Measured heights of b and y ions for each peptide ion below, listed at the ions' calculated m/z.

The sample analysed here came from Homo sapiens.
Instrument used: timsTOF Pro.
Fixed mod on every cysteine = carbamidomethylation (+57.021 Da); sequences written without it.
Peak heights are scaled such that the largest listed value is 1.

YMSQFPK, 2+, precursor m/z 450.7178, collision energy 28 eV
244.17: 1.000 y2
295.11: 0.443 b2
391.23: 0.603 y3
606.32: 0.316 y5
737.37: 0.701 y6

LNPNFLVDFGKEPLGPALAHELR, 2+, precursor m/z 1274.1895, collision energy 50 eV
439.23: 0.490 b4
554.30: 0.962 y4
625.34: 0.632 y5
798.45: 0.594 b7
906.52: 0.924 y8
913.48: 0.604 b8
963.54: 0.736 y9
1060.55: 0.792 b9
1173.67: 0.924 y11
1302.72: 0.812 y12
1374.71: 1.000 b12
1430.81: 0.698 y13

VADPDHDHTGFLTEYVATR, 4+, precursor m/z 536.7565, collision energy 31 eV
286.14: 0.621 b3
347.20: 0.948 y3
446.27: 0.437 y4
523.22: 0.983 b10^2+
550.29: 0.558 y9^2+
596.75: 0.460 b11^2+
609.34: 1.000 y5
635.28: 0.799 b6
653.30: 0.103 b12^2+
703.82: 0.604 b13^2+
738.38: 0.190 y6
750.31: 0.236 b7
823.90: 0.805 y14^2+
839.43: 0.466 y7
887.36: 0.293 b8
952.51: 0.224 y8
988.41: 0.259 b9
1045.43: 0.213 b10
1099.58: 0.747 y9
1305.59: 0.466 b12

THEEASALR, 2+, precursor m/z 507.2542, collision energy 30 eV
368.16: 0.422 b3
497.20: 0.233 b4
517.31: 0.342 y5
646.35: 0.638 y6
655.27: 0.286 b6
726.31: 0.247 b7
775.39: 1.000 y7
912.45: 0.338 y8

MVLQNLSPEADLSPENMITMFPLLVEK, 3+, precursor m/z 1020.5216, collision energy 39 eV
375.22: 0.280 y3
586.30: 0.339 b5
601.39: 0.381 y5
698.44: 0.911 y6
699.39: 0.435 b6
786.42: 0.238 b7
831.44: 1.000 y14^2+
845.51: 0.417 y7
874.95: 0.375 y15^2+
931.49: 0.375 y16^2+
976.55: 0.512 y8
1012.51: 0.399 b9
1077.60: 0.571 y9
1083.55: 0.196 b10
1137.57: 0.458 y20^2+
1190.69: 0.619 y10
1198.58: 0.405 b11
1311.66: 0.399 b12
1624.79: 0.274 b15